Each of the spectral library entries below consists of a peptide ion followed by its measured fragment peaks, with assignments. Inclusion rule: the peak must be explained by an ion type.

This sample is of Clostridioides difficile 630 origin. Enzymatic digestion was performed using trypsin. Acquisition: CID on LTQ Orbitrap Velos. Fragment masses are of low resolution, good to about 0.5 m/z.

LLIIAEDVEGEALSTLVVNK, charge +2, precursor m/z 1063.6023
[
673.5 9999 = y6
1259.9 7250 = y12
1866.3 7134 = b18
1253.9 5947 = b12
1260.7 4651 = y12+i
1130.8 4525 = y11
360.2 3554 = y3
1054.8 3530 = parent-H2O(2+)
760.7 3216 = y7
1668.0 3029 = b16
873.6 2847 = y8
1867.2 2810 = b18+i
1474.0 2702 = y14
944.6 2494 = y9
1366.7 2456 = b13
1650.0 2058 = b16-H2O
1367.6 2031 = b13+i
1602.8 1969 = y15
]
Confidence in the match: confident, 99%

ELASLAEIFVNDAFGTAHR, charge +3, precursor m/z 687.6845
[
774.4 9999 = y14(2+)
831.0 4399 = y15(2+)
738.9 4101 = y13(2+)
874.5 2666 = y8 or y16(2+)
674.5 2252 = y12(2+)
910.0 2239 = y17(2+)
617.9 1721 = y11(2+)
567.3 963 = b6-H2O
956.6 850 = b9-H2O
496.2 837 = b5-H2O
827.5 236 = b8
514.3 208 = b5
]
Confidence in the match: confident, 99%